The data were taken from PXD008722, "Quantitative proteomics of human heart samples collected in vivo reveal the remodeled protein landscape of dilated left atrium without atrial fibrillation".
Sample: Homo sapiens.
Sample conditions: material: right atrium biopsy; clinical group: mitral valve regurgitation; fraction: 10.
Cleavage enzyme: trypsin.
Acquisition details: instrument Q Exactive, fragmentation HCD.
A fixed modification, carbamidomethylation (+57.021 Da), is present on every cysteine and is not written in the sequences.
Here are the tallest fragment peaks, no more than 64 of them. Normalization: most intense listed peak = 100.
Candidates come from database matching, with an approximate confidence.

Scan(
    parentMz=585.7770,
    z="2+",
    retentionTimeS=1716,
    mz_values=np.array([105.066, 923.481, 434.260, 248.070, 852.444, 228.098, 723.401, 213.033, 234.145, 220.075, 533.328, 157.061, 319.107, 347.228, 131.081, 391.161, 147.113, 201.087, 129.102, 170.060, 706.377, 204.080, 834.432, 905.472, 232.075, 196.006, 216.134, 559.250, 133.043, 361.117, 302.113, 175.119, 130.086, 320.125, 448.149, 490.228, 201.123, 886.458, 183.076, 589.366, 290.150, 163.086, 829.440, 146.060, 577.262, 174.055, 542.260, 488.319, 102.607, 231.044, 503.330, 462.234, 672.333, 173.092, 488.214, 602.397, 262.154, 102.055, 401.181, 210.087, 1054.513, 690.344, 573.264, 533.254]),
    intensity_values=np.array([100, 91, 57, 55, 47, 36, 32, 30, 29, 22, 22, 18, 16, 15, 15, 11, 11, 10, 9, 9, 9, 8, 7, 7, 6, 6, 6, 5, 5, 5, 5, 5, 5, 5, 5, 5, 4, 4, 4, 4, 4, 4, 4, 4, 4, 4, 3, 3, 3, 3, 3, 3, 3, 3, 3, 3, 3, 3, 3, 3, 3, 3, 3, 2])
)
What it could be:
- SCAEW(kyn)VSLSK 90%
Elemental formula: C49H79N13O18S
Precursor error: +0.7 ppm
Bond coverage: 9 of 9
Taxon: Homo sapiens
Observed mass: 1169.539 Da
Residues the ladder does not order: none
Peak labels: y8+ (923.481); y4+ (434.260); b2+ (248.070); y7+ (852.444); y6+ (723.401); y2+ (234.145); a2+ (220.075); y5+ (533.328); b3+ (319.107); y3+ (347.228); int AEW(kyn) (391.161); y1+ (147.113); int AE (201.087); y1-H2O+ (129.102); y6-NH3+ (706.377); int CA-CO (204.080); y7-H2O+ (834.432); y8-H2O+ (905.472); int CA (232.075); y2-H2O+ (216.134); immonium C(cam) (133.043); int CAE (361.117); int EW(kyn)-H2O (302.113); y1-NH3+ (130.086); int EW(kyn) (320.125); b4+ (448.149); int AEW(kyn)V (490.228); int SL (201.123); int AE-H2O (183.076); int W(kyn)V (290.150); prec-NH3++ (577.262); y9++ (542.260); int AE-CO (173.092); int W(kyn)V-CO (262.154); immonium E (102.055); y9-H2O++ (533.254)